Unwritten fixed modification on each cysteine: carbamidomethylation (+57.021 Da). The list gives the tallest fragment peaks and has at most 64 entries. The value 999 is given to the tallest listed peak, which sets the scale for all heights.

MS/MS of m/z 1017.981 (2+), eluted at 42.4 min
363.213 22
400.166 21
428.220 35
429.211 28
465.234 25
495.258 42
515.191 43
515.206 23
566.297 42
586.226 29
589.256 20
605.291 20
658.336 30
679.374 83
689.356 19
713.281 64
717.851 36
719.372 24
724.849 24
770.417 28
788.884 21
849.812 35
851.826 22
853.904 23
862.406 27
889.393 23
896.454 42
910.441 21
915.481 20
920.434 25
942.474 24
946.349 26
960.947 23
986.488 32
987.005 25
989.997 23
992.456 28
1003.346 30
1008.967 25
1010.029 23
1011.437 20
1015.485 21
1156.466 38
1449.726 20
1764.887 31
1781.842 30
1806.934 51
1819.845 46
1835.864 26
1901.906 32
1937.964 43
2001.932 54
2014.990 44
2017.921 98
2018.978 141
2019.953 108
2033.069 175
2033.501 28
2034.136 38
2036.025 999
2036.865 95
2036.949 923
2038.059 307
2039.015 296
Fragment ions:
mz,ion
495.258,y4
566.297,y5 +A
679.374,y6 +L
1449.726,y13
400.166,b3 +DHF
515.191,b4 +D
586.226,b5 +A
1156.466,b10
1764.887,y16-18
1901.906,y17-18
1008.967,prec-18^2
Suggested sequence: DHFDAQENQASILANFSK 0.90
Mods: none | Molecular formula: C88H131N25O31 | Calculated monoisotopic mass: 2033.9443 Da | Explained intensity: 8% | Source protein: TonB-dependent receptor (D1632_12670, A0A3M7L8W3) | Residues: 226-243 | Taxon: Chryseobacterium nematophagum | Observed mass: 2033.947 Da | Residues the ladder does not order: D1-F3, Q6-A10, S11-I12, N15-K18

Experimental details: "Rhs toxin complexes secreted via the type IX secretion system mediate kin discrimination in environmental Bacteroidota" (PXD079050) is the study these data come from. The sample was prepared from Chryseobacterium nematophagum. Sample details: material: culture supernatant (secreted proteins); time: overnight culture; extract: TCA precipitation. The protein sample was treated with trypsin for digestion. For these measurements the instrument was timsTOF HT.